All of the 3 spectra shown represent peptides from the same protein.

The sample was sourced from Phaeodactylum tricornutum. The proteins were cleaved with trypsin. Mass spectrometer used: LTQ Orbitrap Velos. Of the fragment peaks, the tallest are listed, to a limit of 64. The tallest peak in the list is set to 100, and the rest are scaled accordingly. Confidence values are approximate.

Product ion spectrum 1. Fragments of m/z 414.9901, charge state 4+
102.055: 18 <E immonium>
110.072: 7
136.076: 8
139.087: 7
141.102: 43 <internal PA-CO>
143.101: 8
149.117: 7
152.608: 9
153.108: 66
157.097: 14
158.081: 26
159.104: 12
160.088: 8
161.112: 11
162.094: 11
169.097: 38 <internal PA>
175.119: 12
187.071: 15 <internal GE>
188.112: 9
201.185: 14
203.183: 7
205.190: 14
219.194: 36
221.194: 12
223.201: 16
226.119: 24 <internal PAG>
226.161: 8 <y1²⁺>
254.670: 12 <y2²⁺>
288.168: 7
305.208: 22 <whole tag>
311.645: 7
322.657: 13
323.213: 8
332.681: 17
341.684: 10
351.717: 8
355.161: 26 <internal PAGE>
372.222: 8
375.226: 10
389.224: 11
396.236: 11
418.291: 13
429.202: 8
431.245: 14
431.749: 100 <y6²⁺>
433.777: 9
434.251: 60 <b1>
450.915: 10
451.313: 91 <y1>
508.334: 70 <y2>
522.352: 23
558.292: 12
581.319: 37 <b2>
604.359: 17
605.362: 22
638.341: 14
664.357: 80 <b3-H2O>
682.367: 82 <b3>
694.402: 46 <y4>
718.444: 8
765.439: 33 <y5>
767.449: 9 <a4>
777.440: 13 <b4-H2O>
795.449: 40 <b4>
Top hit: [+304.2054]-EFTLPAGEGK[+304.2054]
Assignment confidence: 0.99
Other possibilities: none close

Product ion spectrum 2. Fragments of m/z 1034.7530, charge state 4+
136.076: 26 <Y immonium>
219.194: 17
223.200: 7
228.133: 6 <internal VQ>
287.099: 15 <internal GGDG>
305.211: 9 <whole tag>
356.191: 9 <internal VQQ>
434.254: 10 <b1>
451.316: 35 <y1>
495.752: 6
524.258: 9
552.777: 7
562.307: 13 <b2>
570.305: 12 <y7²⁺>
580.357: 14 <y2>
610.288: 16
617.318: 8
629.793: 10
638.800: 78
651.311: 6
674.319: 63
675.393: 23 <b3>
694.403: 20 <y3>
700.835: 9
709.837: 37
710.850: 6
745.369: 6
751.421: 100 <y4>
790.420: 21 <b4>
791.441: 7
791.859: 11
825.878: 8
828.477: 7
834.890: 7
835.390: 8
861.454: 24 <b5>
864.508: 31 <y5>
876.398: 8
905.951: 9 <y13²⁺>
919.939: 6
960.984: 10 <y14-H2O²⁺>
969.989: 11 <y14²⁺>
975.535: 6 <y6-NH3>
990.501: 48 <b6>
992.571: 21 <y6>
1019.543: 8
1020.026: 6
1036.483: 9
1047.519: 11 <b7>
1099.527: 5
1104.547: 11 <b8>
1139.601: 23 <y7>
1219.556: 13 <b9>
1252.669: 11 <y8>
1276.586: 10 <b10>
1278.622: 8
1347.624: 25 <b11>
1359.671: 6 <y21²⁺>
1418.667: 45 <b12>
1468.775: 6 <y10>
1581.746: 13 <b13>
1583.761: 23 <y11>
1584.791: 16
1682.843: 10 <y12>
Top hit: [+304.2054]-EQIDAEGGDGAAYSTSEIVQQVDDTLM[+15.9949]QLGNEK[+304.2054]
Assignment confidence: 0.99
Other possibilities: none close

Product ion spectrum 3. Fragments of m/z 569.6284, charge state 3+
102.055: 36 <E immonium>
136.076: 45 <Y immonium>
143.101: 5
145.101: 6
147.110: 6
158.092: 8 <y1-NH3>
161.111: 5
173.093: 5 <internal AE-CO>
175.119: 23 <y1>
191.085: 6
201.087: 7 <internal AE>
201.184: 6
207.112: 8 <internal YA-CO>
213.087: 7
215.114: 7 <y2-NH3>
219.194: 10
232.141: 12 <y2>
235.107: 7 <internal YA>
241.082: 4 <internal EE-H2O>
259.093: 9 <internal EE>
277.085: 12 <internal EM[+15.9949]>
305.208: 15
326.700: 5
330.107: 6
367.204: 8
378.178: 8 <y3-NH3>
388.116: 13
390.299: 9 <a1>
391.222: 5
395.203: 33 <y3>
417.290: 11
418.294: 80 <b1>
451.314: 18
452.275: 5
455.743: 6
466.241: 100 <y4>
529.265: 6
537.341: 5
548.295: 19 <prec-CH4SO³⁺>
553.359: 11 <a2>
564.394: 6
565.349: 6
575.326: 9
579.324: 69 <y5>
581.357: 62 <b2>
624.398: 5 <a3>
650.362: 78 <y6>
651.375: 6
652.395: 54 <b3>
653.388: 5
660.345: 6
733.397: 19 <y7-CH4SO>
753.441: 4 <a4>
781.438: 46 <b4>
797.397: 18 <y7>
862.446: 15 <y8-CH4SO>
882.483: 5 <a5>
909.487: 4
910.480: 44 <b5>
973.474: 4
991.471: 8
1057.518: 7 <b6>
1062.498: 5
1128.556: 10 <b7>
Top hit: [+304.2054]-LYAEEM[+15.9949]ALAYGR
Assignment confidence: 0.99
Other possibilities: none close

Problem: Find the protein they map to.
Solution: NAD-dependent epimerase/dehydratase domain-containing protein (PTTT1_LOCUS29762, A0A8J9TFB8).

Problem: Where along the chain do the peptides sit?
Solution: EFTLPAGEGK (5-14), LYAEEMALAYGR (165-176), EQIDAEGGDGAAYSTSEIVQQVDDTLMQLGNEK (324-356).

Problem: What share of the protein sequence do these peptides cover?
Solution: Of 364 residues, they cover 55 (15%).